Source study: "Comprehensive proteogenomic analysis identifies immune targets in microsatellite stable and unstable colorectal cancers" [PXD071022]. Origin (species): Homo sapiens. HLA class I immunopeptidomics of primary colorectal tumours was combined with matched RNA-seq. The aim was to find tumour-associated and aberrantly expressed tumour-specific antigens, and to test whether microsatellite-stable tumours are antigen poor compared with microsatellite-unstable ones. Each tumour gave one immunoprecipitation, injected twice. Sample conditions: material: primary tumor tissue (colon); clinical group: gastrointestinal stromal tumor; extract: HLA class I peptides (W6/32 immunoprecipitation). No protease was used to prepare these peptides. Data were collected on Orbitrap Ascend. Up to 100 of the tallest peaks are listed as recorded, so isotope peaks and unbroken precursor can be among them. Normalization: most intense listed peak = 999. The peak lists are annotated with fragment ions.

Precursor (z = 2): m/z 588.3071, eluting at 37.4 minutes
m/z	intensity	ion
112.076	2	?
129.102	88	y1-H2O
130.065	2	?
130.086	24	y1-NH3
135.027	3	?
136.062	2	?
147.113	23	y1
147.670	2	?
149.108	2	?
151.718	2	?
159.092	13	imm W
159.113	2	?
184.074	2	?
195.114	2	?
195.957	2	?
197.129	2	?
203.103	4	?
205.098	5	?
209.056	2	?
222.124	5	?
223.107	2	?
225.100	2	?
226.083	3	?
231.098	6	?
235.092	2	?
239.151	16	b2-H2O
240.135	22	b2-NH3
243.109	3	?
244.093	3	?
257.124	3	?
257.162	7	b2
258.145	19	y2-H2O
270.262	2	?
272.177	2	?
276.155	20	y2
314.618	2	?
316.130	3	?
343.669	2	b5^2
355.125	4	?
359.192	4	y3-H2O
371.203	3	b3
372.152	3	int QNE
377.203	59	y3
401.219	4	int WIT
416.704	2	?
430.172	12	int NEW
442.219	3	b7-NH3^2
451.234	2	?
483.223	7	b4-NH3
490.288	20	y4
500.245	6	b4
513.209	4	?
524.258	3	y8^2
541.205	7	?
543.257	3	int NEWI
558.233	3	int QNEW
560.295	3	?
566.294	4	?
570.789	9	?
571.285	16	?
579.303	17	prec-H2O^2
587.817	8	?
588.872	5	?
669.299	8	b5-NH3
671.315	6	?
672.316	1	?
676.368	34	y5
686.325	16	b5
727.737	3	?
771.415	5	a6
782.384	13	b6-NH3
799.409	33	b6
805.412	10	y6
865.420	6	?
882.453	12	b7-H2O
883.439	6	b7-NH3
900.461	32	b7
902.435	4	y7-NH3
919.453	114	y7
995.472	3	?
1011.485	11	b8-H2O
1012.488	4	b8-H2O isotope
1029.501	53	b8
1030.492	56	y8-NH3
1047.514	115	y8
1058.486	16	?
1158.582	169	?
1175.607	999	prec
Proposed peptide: KQNEWITEK (prob. 99%)
Modified residues: none; Molecular formula: C52H82N14O17; Calculated mass: 1174.5982 Da; Precursor neutral mass: 1174.600 Da; Residues whose order the peaks leave open: none